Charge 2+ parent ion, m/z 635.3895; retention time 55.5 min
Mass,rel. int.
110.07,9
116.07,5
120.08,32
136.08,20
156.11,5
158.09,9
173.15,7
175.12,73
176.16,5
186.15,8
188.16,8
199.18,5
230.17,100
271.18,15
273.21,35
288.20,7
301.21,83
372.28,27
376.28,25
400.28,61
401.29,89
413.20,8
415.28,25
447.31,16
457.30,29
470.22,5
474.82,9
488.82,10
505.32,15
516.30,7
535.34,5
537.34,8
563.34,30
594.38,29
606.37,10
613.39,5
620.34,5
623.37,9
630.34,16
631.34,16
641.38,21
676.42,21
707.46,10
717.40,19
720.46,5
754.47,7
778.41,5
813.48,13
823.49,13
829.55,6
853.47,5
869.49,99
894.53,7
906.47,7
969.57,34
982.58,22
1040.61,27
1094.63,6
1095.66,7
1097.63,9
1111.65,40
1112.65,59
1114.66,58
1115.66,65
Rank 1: (+229.16)-AVGPSLDLLR - 99%
Modifications: a TMT 6/10/11-plex tag on the N-terminus
Monoisotopic mass: 1268.7655 Da
Mass error: -0.8 ppm
Cleavages seen: 8 of 9
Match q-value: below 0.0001
Measured neutral mass: 1268.764 Da
Order taken from the database: P4-S5
Ions assigned: {"175.12": "y1 +R", "288.20": "y2 +L", "401.29": "y3 +L", "813.48": "y7", "969.57": "y9 +VG", "301.21": "b1 +(+229.16)-A", "400.28": "b2 +V", "457.30": "b3 +G", "641.38": "b5 +PS", "754.47": "b6 +L", "869.49": "b7 +D", "982.58": "b8 +L", "1095.66": "b9 +L", "158.09": "y1-NH3", "271.18": "y2-NH3", "853.47": "y8-NH3", "623.37": "b5-H2O", "273.21": "a1", "372.28": "a2", "613.39": "a5", "413.20": "int PSLD", "230.17": "cleaved tag"}
Likely co-fragmented peptide: (+229.16)-AVYIFAK(+229.16) (2+), giving y1 376.28, y2 447.31, b3 563.34, y3 594.38, b4 676.42, y4 707.46, b5 823.49, b6 894.53

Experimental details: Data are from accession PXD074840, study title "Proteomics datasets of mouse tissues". Material from Mus musculus was analysed. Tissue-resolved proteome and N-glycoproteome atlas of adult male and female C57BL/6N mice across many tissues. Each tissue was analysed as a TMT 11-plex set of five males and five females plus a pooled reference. Sample details: strain: C57BL/6N; sex: male and female mixed in TMT set. Digested with trypsin. Instrument: Orbitrap Exploris 240 (fragmentation by HCD).